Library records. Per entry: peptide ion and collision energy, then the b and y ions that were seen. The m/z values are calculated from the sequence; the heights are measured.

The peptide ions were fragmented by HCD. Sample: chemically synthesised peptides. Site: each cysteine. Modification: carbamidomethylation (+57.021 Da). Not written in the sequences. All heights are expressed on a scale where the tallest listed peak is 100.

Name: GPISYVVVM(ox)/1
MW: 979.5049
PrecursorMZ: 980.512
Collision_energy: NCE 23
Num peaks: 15
155.081 1 b2+
166.053 3 y1+
265.122 10 y2+
268.166 4 b3+
355.198 3 b4+
364.190 10 y3+
463.258 19 y4+
518.261 10 b5+
617.329 65 b6+
626.322 8 y5+
713.354 9 y6+
716.398 100 b7+
815.466 74 b8+
826.438 1 y7+
923.491 1 y8+

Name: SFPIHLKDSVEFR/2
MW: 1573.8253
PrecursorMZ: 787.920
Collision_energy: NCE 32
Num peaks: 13
175.119 23 y1+
322.187 28 y2+
348.197 16 b6++
565.801 75 y9++
582.303 19 b5+
637.330 19 y5+
670.870 100 y11++
752.357 42 y6+
880.452 48 y7+
993.536 28 y8+
1130.595 36 y9+
1243.679 20 y10+
1340.732 18 y11+

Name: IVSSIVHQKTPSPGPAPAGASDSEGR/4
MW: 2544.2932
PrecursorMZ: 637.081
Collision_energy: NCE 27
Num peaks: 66
175.119 1 y1+
213.160 31 b2+
224.611 1 y4++
232.140 8 y2+
282.125 1 y5++
300.192 2 b3+
325.641 7 y6++
361.159 3 y7++
361.183 5 y3+
387.224 3 b4+
389.670 2 y8++
425.188 1 y9++
448.215 28 y4+
473.715 100 y10++
477.937 1 b14+++
500.308 3 b5+
509.233 1 y11++
510.288 2 b15+++
533.967 15 b16+++
547.322 2 b10++
557.760 2 y12++
563.242 29 y5+
566.318 5 b17+++
589.997 4 b18+++
595.848 1 b11++
599.376 2 b6+
609.004 4 b19+++
632.683 1 b20+++
634.797 6 y14++
639.364 2 b12++
649.649 1 y20+++
650.274 52 y6+
661.693 1 b21+++
682.672 1 y21+++
687.891 1 b13++
716.401 14 b14++
721.311 13 y7+
726.839 2 y16++
729.046 1 b23+++
736.435 2 b7+
749.377 1 y23+++
764.928 2 b15++
777.363 1 y17++
778.333 45 y8+
778.388 22 y24+++
800.446 88 b16++
811.410 5 y25+++
841.411 1 y18++
848.973 1 b17++
849.370 22 y9+
864.494 4 b8+
884.491 10 b18++
905.440 1 y19++
913.002 25 b19++
946.422 37 y10+
948.521 9 b20++
973.969 1 y20++
992.037 1 b21++
992.589 1 b9+
1017.460 2 y11+
1023.504 1 y21++
1049.550 1 b22++
1093.636 1 b10+
1114.512 1 y12+
1171.534 1 y13+
1277.721 1 b12+

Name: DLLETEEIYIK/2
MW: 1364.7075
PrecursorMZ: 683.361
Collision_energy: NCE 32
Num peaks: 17
147.113 14 y1+
229.118 100 b2+
260.197 13 y2+
342.202 18 b3+
423.260 36 y3+
448.242 1 y7++
471.245 4 b4+
536.344 13 y4+
572.293 1 b5+
665.387 14 y5+
701.335 1 b6+
794.429 17 y6+
830.378 2 b7+
895.477 71 y7+
943.462 1 b8+
1024.520 63 y8+
1137.604 32 y9+

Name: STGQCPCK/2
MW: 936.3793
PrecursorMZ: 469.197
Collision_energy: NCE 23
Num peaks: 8
147.113 15 y1+
189.087 43 b2+
404.196 26 y3+
425.681 18 y7++
534.198 4 b5+
564.227 25 y4+
692.285 6 y5+
749.307 100 y6+

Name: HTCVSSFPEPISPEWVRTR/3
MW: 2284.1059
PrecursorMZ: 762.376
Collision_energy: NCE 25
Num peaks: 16
175.119 11 y1+
239.114 31 b2+
399.145 5 b3+
472.259 5 y7++
498.213 12 b4+
620.844 33 y10++
733.891 31 y12++
807.425 12 y13++
819.345 9 b7+
850.941 22 y14++
894.457 45 y15++
927.430 5 b16++
943.992 25 y16++
1024.007 100 y17++
1045.441 14 b9+
1074.531 58 y18++

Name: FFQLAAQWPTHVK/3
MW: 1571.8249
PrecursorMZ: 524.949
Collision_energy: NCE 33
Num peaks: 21
147.113 10 y1+
246.181 7 y2+
291.174 14 y5++
295.144 12 b2+
383.240 16 y3+
384.214 10 y6++
423.203 19 b3+
483.761 1 y8++
484.288 12 y4+
519.280 5 y9++
536.287 10 b4+
575.822 4 y10++
581.341 100 y5+
607.324 13 b5+
678.361 8 b6+
767.420 38 y6+
806.420 1 b7+
895.478 6 y7+
966.516 11 y8+
1037.553 16 y9+
1150.637 4 y10+

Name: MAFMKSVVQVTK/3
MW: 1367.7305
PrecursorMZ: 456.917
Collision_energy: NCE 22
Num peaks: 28
147.113 2 y1+
203.085 18 b2+
238.147 1 y4++
248.160 4 y2+
287.682 2 y5++
337.216 1 y6++
347.229 3 y3+
350.153 4 b3+
380.732 1 y7++
398.198 1 b7++
444.779 6 y8++
475.287 6 y4+
481.194 1 b4+
510.300 13 y9++
511.762 1 b9++
561.296 1 b10++
583.834 90 y10++
609.289 1 b5+
611.820 1 b11++
619.352 100 y11++
673.424 2 y6+
696.321 1 b6+
760.456 7 y7+
795.389 2 b7+
888.551 3 y8+
894.458 1 b8+
1019.592 1 y9+
1022.516 1 b9+

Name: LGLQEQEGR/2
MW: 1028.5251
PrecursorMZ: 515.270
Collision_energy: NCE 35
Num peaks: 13
171.113 61 b2+
175.119 56 y1+
232.140 28 y2+
245.124 6 y4++
284.197 11 b3+
361.183 13 y3+
373.675 16 y6++
430.217 7 y7++
489.242 28 y4+
618.284 100 y5+
746.343 89 y6+
859.427 31 y7+
916.448 65 y8+

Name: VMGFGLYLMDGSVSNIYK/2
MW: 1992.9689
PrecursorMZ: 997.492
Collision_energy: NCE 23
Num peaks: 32
147.113 14 y1+
231.116 11 b2+
288.138 17 b3+
310.176 41 y2+
423.260 10 y3+
435.206 13 b4+
492.228 10 b5+
537.303 13 y4+
605.312 57 b6+
624.335 37 y5+
723.404 12 y6+
768.375 49 b7+
780.392 3 y14++
810.436 10 y7+
853.927 22 y15++
867.457 50 y8+
881.459 54 b8+
882.437 69 y16++
947.958 17 y17++
982.484 76 y9+
1012.499 25 b9+
1113.525 100 y10+
1127.526 19 b10+
1226.609 93 y11+
1271.580 3 b12+
1370.648 10 b13+
1389.672 92 y12+
1457.680 3 b14+
1502.756 13 y13+
1559.777 27 y14+
1684.807 4 b16+
1763.867 2 y16+

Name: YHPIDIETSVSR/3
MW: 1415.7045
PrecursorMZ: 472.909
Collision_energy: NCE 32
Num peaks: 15
175.119 40 y1+
224.629 2 y4++
262.151 33 y2+
301.130 89 b2+
361.219 32 y3+
396.217 2 y7++
448.251 69 y4+
511.266 3 b4+
549.299 100 y5+
626.293 53 b5+
678.342 25 y6+
739.377 32 b6+
791.426 3 y7+
868.420 9 b7+
906.453 2 y8+

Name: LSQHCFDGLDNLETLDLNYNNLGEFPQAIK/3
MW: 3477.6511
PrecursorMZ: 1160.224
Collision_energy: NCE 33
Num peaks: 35
147.113 12 y1+
201.123 6 b2+
260.197 9 y2+
329.182 4 b3+
331.234 19 y3+
459.293 5 y4+
466.241 8 b4+
529.740 3 b9++
556.345 100 y5+
587.253 9 b10++
626.271 13 b5+
644.275 22 b11++
700.817 21 b12++
703.414 36 y6+
765.338 6 b13++
773.340 8 b6+
815.862 4 b14++
832.456 5 y7+
888.367 23 b7+
889.478 46 y8+
929.917 3 b16++
945.388 11 b8+
1002.562 13 y9+
1058.472 17 b9+
1116.605 13 y10+
1173.499 18 b10+
1230.648 20 y11+
1287.542 24 b11+
1393.711 15 y12+
1400.626 15 b12+
1507.754 18 y13+
1529.669 10 b13+
1620.838 4 y14+
1630.717 4 b14+
1735.865 7 y15+

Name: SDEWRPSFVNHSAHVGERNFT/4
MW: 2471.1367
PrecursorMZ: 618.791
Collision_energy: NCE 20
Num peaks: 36
120.066 4 y1+
203.066 39 b2+
332.109 9 b3+
337.648 4 b5++
411.709 21 y7++
418.871 3 y11+++
429.691 3 b7++
456.885 5 y12+++
489.908 4 y13+++
503.225 6 b8++
515.757 3 y9++
550.918 21 b14+++
552.759 9 b9++
559.273 12 y10++
583.941 20 b15+++
600.292 17 y16+++
602.948 4 b16+++
609.781 19 b10++
627.802 19 y11++
652.326 17 y17+++
666.321 4 y5+
674.289 5 b5+
678.310 4 b11++
684.824 36 y12++
714.352 56 y18+++
723.342 37 y6+
734.358 9 y13++
757.367 100 y19+++
771.342 3 b6+
785.033 11 b20+++
795.709 20 y20+++
807.892 3 y14++
822.410 9 y7+
825.874 29 b14++
899.935 6 y16++
1005.442 9 b8+

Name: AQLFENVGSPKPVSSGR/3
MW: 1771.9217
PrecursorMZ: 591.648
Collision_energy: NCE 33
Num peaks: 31
175.119 2 y1+
200.103 98 b2+
232.140 2 y2+
301.666 3 y6++
313.187 18 b3+
319.172 3 y3+
365.714 1 y7++
406.204 8 y4+
414.240 5 y8++
457.756 6 y9++
460.255 1 b4+
486.267 11 y10++
505.273 2 y5+
535.801 10 y11++
592.823 30 y12++
602.326 44 y6+
634.835 1 b12++
657.344 49 y13++
730.421 2 y7+
730.878 89 y14++
787.420 100 y15++
802.409 1 b7+
827.473 36 y8+
851.450 1 y16++
859.431 1 b8+
914.505 8 y9+
971.527 40 y10+
1070.595 5 y11+
1184.638 4 y12+
1313.681 2 y13+
1460.749 1 y14+